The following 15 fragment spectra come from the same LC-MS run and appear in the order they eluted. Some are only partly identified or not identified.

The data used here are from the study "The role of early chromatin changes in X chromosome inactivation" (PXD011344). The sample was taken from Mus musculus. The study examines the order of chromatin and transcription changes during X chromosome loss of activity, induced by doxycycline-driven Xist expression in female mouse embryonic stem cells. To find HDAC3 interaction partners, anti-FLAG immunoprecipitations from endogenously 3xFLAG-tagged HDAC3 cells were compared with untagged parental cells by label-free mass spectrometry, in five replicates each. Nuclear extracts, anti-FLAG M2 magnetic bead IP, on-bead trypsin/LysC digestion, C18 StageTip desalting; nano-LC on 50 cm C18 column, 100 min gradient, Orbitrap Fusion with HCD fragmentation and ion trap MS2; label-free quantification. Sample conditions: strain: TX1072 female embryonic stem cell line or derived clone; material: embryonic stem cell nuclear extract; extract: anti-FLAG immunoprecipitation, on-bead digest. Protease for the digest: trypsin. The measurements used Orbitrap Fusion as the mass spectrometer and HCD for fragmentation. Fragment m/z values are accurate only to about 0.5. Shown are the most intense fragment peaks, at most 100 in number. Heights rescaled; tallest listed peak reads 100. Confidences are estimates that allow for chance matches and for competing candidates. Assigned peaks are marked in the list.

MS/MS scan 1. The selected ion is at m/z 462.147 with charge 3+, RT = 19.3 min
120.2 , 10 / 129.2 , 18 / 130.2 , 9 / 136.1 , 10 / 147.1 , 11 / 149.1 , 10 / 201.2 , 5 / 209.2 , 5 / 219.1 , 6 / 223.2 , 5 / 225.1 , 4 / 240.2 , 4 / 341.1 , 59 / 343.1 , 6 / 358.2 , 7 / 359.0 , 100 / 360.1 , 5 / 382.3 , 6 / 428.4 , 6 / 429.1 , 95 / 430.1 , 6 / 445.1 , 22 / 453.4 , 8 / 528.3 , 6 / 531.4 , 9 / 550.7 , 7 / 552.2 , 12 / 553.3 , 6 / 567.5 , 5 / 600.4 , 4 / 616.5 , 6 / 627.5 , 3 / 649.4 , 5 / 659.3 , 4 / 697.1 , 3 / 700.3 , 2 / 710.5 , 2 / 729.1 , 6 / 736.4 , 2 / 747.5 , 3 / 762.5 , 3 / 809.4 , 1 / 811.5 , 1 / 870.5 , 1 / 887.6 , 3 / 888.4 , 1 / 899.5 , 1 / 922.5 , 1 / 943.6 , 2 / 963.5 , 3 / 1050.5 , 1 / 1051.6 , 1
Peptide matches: unknown

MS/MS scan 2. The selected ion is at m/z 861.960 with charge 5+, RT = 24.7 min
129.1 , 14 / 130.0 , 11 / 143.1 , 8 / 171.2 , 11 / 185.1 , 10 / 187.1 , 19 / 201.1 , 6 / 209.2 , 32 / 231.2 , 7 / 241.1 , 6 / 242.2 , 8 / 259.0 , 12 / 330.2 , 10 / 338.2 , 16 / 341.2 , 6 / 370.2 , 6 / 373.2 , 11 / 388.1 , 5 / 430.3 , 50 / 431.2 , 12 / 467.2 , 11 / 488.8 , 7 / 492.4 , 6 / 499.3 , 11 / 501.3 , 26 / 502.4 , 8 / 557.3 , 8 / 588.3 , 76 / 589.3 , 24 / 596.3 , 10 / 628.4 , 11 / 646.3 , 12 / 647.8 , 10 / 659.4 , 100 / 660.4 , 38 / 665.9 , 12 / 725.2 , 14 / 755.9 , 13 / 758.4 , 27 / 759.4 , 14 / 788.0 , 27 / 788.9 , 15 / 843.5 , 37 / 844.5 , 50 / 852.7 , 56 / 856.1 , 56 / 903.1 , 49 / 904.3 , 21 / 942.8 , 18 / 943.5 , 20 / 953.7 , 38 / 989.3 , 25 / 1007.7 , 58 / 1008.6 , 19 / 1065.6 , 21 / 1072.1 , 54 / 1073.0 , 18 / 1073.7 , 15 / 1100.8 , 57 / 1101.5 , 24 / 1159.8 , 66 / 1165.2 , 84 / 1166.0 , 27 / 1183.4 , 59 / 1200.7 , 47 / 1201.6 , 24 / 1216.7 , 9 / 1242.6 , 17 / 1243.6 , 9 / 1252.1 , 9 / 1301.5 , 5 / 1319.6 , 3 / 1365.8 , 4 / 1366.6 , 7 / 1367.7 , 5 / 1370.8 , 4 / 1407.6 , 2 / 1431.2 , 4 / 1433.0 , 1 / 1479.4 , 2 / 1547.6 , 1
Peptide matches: no reliable match

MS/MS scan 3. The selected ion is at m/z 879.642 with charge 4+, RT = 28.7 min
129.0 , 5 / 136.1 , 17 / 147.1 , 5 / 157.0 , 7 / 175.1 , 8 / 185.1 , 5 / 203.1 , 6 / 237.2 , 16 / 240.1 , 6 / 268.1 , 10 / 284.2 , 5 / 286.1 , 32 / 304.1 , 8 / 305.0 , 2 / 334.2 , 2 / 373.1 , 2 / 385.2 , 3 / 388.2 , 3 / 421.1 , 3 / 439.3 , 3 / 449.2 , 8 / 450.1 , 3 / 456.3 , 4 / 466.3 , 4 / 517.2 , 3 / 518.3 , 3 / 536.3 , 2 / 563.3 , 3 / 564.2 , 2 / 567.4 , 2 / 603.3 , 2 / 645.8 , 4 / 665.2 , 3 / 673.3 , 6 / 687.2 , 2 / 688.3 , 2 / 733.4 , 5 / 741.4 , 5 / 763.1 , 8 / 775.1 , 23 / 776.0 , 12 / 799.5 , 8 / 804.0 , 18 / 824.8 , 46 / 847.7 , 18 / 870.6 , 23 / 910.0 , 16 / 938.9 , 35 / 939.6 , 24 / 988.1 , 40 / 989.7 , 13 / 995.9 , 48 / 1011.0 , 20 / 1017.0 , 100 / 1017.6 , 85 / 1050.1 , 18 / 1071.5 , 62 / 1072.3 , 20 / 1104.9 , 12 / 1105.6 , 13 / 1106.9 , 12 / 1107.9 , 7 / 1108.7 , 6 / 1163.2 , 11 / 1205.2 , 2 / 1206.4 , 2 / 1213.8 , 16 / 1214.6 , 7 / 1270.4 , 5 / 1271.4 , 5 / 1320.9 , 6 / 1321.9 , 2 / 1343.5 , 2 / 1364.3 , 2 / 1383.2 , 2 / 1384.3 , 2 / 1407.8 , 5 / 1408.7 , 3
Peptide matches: unknown

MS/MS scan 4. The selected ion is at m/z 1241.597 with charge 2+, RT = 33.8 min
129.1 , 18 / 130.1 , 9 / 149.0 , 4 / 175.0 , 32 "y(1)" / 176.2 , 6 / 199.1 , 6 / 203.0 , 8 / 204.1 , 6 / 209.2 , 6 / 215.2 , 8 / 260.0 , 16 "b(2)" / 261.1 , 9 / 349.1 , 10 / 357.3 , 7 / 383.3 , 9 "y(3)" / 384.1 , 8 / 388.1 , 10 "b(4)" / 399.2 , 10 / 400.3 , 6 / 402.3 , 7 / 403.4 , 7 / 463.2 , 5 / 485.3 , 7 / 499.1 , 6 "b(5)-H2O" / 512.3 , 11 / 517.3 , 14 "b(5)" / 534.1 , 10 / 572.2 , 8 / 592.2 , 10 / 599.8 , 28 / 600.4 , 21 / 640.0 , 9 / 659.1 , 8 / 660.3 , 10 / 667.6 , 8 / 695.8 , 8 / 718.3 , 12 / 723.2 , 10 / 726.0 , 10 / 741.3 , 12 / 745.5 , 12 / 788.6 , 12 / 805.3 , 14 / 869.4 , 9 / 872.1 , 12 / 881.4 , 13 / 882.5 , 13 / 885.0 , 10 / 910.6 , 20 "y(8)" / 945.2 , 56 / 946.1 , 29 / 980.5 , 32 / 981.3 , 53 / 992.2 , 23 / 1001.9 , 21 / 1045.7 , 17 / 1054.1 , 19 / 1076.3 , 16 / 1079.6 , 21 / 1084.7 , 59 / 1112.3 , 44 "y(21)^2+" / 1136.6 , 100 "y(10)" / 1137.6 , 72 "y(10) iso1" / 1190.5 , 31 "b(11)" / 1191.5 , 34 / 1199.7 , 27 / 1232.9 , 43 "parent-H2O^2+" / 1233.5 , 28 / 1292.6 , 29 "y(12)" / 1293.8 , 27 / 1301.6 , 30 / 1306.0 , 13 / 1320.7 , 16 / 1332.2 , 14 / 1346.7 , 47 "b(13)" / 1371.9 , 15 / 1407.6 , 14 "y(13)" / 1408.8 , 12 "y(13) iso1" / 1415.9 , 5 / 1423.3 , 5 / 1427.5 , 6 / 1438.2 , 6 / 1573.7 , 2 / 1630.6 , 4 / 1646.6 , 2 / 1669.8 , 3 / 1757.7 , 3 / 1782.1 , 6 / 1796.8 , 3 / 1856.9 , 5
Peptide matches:
1) MQAGEIGEMKDGVPEGTQLQAHR | 90%

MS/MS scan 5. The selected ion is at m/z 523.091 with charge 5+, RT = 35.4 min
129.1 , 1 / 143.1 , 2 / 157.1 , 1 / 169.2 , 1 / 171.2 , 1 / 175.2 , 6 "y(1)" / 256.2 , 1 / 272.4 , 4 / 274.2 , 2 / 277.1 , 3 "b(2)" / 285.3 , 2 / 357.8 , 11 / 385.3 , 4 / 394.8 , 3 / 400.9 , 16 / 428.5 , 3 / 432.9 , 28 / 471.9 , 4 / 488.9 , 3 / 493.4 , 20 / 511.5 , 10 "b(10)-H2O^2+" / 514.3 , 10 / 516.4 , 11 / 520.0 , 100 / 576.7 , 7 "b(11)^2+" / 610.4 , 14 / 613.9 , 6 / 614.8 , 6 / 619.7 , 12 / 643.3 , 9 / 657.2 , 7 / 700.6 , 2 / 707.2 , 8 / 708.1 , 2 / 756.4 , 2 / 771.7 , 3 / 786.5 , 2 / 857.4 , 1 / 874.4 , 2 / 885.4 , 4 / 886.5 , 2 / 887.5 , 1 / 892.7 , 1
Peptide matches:
1) LYVSGHDPGLIFGIRLKITDSGPR | 25%
2) KLQSLFQSEREALFHSARPLPR picked at isotope +1 | 15%
3) another sequence or form | 60%
More than one sequence is compatible with the scan.

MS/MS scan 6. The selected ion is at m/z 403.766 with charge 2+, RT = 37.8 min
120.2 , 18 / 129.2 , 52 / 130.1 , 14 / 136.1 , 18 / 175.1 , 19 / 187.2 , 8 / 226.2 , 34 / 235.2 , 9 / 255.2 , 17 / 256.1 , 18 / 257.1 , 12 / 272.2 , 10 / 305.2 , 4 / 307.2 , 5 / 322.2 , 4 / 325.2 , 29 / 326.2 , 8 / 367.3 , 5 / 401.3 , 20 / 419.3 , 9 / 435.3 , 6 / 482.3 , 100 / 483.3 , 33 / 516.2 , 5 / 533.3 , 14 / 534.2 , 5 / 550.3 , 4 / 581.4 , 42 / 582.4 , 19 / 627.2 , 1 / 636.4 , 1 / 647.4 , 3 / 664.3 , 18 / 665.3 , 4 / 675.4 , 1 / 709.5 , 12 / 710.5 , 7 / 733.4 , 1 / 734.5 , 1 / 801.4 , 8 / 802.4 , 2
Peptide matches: no reliable match

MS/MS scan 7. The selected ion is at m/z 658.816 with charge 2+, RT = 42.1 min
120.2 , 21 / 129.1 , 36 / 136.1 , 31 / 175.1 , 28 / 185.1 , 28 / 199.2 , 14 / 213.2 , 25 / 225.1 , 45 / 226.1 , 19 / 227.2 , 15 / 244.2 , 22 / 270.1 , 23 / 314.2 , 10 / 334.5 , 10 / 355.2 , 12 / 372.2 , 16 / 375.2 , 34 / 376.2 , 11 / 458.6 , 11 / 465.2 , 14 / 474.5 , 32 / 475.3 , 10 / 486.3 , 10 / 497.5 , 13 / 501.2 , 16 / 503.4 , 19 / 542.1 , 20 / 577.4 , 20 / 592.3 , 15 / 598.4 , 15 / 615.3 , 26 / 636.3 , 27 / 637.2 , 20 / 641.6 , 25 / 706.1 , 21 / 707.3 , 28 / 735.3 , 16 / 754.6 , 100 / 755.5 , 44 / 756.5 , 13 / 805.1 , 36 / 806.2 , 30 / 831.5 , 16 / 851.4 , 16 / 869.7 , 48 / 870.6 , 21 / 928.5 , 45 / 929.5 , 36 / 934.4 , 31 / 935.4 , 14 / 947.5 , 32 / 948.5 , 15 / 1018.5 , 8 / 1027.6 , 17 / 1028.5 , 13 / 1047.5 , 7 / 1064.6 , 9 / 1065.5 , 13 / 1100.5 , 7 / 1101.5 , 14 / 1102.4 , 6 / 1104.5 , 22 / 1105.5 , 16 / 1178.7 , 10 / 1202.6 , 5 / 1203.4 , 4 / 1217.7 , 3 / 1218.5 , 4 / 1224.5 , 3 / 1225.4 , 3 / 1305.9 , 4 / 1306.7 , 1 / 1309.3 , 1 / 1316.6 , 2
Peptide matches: no peptide assigned

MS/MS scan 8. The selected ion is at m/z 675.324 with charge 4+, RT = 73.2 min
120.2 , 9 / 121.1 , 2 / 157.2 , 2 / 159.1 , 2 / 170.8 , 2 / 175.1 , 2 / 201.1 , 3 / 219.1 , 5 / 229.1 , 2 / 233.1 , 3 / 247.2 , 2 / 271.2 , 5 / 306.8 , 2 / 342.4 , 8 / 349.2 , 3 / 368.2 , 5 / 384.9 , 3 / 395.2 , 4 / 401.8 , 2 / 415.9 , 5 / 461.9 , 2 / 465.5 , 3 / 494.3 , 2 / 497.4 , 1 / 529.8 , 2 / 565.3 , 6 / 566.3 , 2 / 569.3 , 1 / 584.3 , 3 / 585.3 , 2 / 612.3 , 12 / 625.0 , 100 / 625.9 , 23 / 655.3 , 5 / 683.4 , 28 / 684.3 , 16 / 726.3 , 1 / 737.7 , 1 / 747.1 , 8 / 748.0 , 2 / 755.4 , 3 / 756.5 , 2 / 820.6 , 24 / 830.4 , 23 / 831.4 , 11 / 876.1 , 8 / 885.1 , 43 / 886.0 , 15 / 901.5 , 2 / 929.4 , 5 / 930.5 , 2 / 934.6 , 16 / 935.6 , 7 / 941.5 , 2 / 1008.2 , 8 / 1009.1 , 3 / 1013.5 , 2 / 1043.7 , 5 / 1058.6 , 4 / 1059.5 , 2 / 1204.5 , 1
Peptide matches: no reliable match

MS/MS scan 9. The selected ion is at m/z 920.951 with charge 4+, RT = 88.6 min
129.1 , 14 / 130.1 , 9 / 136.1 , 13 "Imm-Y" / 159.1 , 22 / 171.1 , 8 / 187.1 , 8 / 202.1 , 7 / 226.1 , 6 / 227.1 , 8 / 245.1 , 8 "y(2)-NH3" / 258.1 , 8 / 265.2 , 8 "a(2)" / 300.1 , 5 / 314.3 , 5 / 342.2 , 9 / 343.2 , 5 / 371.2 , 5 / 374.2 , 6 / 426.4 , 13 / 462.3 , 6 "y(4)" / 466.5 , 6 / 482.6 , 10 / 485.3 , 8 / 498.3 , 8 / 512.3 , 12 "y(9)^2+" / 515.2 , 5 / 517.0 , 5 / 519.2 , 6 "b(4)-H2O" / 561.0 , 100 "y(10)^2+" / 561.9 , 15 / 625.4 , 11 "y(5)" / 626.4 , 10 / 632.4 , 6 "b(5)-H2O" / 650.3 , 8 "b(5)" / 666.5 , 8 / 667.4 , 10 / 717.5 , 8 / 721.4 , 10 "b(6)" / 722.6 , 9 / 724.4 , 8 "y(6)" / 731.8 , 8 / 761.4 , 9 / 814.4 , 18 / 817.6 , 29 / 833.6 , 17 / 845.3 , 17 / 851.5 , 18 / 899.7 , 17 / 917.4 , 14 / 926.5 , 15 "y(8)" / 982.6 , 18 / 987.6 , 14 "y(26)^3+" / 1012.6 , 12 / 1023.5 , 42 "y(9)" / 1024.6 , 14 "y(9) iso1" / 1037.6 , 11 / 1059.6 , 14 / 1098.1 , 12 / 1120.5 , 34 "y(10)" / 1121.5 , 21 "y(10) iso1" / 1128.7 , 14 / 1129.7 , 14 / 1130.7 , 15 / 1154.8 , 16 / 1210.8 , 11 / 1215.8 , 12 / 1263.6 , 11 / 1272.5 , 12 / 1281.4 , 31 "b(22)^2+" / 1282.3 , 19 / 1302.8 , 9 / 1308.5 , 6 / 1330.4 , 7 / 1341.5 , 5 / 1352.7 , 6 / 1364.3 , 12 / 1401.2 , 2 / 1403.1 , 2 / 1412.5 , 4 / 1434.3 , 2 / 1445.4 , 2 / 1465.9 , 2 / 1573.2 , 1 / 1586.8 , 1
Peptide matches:
1) EYDELAETQGKLEEKLQELEANPPSDVYLSSR | 90%

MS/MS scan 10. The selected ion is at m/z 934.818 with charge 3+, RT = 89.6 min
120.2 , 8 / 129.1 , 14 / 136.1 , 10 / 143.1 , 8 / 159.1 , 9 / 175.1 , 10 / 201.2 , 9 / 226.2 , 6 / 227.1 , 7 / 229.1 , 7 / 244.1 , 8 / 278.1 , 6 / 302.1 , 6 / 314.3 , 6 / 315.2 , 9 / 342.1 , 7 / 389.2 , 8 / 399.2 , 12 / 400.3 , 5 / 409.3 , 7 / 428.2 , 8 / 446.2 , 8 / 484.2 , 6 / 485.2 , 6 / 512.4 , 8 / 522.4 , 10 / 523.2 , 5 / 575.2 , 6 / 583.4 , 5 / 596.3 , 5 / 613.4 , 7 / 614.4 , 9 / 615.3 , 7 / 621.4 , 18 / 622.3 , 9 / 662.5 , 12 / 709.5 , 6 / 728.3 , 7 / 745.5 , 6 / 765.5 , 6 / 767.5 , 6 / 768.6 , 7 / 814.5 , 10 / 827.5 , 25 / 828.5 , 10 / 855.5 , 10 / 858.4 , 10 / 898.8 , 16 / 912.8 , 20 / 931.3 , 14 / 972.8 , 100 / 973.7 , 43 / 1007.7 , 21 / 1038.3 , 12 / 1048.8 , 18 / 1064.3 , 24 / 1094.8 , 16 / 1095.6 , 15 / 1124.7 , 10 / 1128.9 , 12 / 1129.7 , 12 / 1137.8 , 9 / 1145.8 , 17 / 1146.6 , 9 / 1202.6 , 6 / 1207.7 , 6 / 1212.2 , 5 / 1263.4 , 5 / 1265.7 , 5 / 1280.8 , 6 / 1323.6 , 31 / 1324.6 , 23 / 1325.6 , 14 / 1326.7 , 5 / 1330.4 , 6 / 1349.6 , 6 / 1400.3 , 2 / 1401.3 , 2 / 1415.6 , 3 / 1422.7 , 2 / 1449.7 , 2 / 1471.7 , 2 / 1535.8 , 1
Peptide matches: not identified

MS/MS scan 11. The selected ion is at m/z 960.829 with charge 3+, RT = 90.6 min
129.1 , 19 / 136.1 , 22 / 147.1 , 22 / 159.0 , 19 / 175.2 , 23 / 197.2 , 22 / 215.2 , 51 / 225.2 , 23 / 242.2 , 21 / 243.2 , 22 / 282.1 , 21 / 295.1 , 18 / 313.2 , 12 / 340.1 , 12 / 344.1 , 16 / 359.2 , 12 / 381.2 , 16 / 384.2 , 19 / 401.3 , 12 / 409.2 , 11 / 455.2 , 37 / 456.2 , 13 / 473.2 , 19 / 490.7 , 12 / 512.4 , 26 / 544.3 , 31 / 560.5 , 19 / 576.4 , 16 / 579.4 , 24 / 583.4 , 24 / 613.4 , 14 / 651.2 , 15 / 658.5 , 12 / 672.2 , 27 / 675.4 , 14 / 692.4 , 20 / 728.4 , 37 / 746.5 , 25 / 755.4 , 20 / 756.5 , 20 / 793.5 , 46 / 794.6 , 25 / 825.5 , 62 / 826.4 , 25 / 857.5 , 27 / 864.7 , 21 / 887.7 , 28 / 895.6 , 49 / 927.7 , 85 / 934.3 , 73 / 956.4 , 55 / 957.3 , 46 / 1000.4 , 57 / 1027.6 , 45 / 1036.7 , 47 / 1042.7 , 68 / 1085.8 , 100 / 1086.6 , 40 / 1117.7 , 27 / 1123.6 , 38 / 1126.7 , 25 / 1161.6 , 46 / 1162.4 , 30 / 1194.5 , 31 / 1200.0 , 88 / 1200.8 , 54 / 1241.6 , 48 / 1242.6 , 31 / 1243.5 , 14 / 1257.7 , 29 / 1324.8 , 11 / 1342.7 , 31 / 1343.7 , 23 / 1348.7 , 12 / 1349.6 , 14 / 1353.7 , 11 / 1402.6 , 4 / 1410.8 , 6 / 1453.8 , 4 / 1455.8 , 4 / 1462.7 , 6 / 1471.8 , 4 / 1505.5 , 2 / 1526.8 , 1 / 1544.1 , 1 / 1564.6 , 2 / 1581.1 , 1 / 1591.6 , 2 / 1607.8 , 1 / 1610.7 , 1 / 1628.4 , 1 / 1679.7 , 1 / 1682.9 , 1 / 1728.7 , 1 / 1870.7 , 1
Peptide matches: unassigned

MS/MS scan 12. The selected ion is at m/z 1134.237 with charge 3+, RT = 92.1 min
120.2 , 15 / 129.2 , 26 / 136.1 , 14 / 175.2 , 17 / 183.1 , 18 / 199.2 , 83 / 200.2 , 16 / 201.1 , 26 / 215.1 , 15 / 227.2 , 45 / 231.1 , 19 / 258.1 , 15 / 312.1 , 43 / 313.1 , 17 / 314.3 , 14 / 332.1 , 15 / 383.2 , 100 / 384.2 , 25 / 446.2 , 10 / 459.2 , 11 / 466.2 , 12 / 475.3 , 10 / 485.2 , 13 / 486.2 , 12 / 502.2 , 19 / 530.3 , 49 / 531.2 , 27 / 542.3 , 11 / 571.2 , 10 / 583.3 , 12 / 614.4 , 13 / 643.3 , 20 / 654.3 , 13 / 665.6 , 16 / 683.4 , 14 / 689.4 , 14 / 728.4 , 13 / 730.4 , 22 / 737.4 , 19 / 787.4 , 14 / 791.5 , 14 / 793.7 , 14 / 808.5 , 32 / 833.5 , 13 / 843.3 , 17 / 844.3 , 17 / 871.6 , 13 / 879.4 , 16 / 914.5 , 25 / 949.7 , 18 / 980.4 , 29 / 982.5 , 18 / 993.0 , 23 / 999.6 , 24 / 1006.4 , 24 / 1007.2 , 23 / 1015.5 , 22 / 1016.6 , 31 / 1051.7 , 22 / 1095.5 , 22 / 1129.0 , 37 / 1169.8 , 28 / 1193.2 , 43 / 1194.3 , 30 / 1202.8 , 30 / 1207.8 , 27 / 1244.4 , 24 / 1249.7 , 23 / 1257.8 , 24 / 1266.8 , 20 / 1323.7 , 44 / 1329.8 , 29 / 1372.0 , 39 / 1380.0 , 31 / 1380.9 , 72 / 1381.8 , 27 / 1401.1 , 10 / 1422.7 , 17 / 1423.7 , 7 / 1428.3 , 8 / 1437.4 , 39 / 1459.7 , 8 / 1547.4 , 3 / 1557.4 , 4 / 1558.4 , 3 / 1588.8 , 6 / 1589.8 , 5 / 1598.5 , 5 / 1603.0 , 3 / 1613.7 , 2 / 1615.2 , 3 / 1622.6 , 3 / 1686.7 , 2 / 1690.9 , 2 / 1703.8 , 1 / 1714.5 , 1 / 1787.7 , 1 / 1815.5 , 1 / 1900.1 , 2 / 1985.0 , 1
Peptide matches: unidentified

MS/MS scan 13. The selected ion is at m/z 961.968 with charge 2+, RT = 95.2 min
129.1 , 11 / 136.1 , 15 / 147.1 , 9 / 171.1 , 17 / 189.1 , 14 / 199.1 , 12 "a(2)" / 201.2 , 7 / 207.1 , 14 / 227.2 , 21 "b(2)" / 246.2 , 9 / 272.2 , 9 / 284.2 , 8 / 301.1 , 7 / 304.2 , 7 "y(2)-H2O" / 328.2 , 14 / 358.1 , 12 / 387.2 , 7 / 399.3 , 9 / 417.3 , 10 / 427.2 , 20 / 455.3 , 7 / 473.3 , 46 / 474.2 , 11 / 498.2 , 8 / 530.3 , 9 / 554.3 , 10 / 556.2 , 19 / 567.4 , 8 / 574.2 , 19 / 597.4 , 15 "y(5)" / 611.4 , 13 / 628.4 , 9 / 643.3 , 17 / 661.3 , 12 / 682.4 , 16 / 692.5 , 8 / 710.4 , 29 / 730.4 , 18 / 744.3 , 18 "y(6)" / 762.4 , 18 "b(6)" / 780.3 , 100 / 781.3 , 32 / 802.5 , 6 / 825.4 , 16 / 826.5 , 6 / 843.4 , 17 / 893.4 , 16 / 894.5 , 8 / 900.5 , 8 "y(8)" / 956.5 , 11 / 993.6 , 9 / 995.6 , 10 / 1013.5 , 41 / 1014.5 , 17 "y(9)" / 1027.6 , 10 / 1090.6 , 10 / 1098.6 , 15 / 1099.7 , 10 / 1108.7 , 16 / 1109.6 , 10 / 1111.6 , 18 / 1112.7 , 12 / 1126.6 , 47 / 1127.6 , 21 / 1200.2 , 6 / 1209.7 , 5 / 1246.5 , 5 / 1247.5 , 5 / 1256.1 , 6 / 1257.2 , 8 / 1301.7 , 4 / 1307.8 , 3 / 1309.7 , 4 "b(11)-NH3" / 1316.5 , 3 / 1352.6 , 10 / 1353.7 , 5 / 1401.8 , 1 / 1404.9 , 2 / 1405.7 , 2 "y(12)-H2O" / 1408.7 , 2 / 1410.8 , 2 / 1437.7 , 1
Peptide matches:
1) LIWSFDFNVGM(ox)AFGFR | 50%
2) another sequence or form | 50%

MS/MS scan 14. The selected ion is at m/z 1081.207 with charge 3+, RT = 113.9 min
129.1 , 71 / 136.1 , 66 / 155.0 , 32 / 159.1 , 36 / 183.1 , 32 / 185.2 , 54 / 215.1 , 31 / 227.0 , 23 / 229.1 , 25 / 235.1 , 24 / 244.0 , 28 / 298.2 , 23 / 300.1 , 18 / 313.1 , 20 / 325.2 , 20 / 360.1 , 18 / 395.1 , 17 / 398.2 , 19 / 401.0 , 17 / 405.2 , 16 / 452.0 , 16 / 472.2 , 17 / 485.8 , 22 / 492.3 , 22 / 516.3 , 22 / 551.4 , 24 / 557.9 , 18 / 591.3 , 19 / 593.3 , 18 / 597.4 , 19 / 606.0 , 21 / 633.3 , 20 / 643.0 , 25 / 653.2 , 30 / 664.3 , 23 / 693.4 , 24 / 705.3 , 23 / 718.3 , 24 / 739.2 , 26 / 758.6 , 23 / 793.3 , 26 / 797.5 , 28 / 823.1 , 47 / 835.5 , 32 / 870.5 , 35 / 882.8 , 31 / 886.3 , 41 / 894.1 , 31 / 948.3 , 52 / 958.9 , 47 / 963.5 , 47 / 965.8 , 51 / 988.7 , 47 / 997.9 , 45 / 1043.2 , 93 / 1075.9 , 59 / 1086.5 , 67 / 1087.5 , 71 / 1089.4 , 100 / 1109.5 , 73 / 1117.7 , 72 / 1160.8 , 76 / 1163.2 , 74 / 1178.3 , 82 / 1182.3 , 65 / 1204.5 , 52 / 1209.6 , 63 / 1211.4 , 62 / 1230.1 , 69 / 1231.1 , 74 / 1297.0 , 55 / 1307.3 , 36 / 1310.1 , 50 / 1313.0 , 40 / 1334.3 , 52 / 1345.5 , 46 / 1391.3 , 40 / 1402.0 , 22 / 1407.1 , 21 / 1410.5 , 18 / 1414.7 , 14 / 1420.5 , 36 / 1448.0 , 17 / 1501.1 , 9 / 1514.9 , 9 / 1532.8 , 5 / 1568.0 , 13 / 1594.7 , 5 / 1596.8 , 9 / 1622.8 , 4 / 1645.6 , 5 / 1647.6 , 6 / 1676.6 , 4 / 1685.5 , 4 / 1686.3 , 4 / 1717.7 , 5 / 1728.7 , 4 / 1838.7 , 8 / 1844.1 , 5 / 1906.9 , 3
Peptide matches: no reliable match

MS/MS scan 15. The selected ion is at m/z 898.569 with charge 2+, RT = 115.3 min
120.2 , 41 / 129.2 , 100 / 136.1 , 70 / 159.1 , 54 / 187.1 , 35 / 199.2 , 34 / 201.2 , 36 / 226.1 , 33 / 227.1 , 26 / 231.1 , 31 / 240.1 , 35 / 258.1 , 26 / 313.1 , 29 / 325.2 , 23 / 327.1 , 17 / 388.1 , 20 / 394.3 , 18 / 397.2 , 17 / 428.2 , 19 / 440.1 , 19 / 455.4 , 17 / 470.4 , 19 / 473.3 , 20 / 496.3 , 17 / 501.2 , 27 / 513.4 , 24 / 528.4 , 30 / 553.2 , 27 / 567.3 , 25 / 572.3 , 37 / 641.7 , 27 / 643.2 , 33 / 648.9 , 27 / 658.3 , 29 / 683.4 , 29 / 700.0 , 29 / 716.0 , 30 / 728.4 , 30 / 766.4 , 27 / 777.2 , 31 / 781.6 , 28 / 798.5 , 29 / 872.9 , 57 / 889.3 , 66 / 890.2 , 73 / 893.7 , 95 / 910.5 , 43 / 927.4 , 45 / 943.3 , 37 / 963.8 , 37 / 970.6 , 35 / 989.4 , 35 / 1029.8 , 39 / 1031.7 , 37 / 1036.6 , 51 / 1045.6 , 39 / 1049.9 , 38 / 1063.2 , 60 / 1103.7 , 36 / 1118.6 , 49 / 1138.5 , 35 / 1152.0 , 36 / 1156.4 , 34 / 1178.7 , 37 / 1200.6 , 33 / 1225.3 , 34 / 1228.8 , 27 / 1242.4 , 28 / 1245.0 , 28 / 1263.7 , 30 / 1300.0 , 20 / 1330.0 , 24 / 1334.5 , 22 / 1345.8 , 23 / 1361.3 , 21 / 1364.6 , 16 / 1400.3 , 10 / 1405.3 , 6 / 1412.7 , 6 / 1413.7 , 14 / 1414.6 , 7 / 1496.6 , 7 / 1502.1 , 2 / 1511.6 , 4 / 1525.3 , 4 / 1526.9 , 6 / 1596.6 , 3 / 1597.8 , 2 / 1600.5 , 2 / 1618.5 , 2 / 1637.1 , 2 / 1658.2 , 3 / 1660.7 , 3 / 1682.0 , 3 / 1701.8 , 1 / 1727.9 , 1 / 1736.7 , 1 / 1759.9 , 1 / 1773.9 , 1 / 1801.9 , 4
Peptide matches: not identified